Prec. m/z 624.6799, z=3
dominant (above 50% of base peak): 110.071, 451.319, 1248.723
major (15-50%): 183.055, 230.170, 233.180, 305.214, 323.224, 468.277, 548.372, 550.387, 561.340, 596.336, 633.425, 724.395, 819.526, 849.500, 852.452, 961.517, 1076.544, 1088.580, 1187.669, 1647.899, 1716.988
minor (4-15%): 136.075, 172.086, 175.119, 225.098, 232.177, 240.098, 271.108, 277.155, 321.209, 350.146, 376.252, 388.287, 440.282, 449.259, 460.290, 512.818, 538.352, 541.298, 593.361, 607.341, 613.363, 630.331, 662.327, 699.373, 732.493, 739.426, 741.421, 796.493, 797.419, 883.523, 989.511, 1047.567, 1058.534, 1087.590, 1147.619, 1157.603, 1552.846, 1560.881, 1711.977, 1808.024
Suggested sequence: (tmtpro)-YQQQHSVM(ox)VK(tmtpro) [0.99]
Modifications: a TMTpro tag on the N-terminus, oxidation on M8 and a TMTpro tag on K10 | Theoretical neutral mass: 1871.0220 Da | Error: -2.2 ppm | Bond coverage: 8 of 9 | Residues whose order the peaks leave open: V7-M8
Peak identities: 451.319 is y1 | 550.387 is y2 | 796.493 is y4 | 883.523 is y5 | 468.277 is b1 | 596.336 is b2 | 724.395 is b3 | 852.452 is b4 | 989.511 is b5 | 1076.544 is b6 | 633.425 is y3-CH4SO | 732.493 is y4-CH4SO | 819.526 is y5-CH4SO | 1058.534 is b6-H2O | 1157.603 is b7-H2O | 440.282 is a1 | 961.517 is a5 | 110.071 is immonium H | 136.075 is immonium Y | 305.214 is cleaved tag

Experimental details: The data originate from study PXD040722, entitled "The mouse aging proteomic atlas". The biological source of the sample is Mus musculus. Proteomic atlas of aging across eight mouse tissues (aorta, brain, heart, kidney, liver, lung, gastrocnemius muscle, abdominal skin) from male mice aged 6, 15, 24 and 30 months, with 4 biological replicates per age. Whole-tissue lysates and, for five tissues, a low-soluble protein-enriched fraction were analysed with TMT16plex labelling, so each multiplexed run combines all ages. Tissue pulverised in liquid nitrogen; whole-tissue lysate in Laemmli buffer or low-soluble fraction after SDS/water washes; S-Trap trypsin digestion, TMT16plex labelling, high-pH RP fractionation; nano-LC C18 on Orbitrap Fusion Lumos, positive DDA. Sample details: strain: C57BL/6J; genotype: wild type; mixed in run: ages 6, 15, 24 and 30 months. Cleaved with trypsin. Instrument for these spectra: Orbitrap Fusion Lumos.